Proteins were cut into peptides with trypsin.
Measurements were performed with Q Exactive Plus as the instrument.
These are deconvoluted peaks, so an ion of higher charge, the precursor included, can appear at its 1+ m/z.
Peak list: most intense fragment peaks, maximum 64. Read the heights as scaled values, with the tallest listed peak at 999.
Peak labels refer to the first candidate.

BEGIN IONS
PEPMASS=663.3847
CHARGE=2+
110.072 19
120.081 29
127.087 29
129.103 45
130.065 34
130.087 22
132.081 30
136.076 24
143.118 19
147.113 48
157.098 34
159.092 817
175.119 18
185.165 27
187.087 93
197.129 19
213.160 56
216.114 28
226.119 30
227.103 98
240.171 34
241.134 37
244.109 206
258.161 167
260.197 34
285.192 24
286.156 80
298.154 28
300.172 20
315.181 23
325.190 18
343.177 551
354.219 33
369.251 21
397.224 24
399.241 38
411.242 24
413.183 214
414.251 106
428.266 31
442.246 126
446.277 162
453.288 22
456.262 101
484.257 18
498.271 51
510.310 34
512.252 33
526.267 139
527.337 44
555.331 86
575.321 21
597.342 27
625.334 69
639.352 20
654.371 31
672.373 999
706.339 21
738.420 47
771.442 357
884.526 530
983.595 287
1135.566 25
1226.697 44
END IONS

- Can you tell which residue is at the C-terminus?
  Lysine, written K.

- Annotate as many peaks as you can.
  672.37 is y5, 159.09 is W immonium, 343.18 is b3, 884.53 is y7, 771.44 is y6, 983.60 is y8, 413.18 is internal PEW, 244.11 is internal GW, 258.16 is internal WV-CO, 446.28 is y3, 526.27 is internal PEWL, 442.25 is b4, 414.25 is a4, 456.26 is internal GWVL, 227.10 is internal PE, 555.33 is b5, 286.16 is internal WV, 213.16 is internal VL, 147.11 is y1, 129.10 is a2, 1226.70 is y10, 527.34 is a5, 399.24 is internal WVL, 260.20 is y2, 157.10 is b2, 512.25 is internal VPEW, 428.27 is y3-H2O, 216.11 is internal GW-CO, 185.17 is internal VL-CO, 315.18 is a3, 130.09 is y1-NH3, 575.32 is y4, 300.17 is internal WL, 197.13 is internal VP

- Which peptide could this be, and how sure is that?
  - VGWVLVPEWLK (confident)

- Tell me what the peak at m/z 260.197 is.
  That's y2 at m/z 260.197, in other words the last 2 residues (LK), charge 1+.

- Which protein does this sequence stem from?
  PLP-dependent aminotransferase family protein (EGK68_21085, A0A427KGH1), residues 248 to 258 (not unique: other genes encoding it, 8).

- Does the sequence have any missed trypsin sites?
  No site was missed.

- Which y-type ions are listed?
  y1, y2, y3, y4, y5, y6, y7, y8 and y10.